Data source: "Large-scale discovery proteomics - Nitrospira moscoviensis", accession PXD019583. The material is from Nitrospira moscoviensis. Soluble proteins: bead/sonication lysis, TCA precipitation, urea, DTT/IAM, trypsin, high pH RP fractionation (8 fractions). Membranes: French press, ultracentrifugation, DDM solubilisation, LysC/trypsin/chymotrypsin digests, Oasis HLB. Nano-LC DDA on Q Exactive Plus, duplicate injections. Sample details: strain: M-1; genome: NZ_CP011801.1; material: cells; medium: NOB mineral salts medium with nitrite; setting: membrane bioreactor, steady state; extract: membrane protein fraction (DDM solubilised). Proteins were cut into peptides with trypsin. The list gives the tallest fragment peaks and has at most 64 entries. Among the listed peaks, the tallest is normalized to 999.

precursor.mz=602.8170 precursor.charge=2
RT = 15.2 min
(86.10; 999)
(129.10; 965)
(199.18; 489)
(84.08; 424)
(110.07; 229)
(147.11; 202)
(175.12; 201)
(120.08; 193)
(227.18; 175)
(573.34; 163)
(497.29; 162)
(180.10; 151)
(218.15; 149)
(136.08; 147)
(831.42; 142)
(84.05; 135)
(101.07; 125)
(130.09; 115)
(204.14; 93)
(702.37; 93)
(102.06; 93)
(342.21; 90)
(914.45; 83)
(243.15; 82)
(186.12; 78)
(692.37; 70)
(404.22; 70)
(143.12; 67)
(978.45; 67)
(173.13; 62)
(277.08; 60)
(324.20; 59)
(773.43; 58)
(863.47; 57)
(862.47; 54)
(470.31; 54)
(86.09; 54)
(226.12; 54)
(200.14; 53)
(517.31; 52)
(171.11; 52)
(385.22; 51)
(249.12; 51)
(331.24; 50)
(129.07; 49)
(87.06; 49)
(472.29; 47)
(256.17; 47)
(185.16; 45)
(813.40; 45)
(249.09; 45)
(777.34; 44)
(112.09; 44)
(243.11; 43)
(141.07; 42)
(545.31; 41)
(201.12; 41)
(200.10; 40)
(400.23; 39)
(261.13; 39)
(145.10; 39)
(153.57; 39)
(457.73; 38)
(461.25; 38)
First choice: LLM(ox)EEGANIAK
Confidence in the match: 99%
Mods: oxidation on M3 | Chemical formula: C51H89N13O18S | Calculated mass: 1203.6169 Da | Share of listed intensity explained: 58% | Backbone bonds with an ion: 7 of 10 | Protein's organism: Nitrospira moscoviensis
Peak annotations:
84.05	imm(E-H2O)
84.08	imm(K-NH3)
86.10	imm(L/I)
87.06	imm(N)
102.06	imm(E)
129.10	y1-H2O+
130.09	y1-NH3+
147.11	y1+
199.18	a2+
200.14	y2-H2O+
201.12	y2-NH3+
218.15	y2+
227.18	b2+
243.11	internal GAN
331.24	y3+
573.34	y6+
702.37	y7+
813.40	y8-H2O+
831.42	y8+
978.45	y9+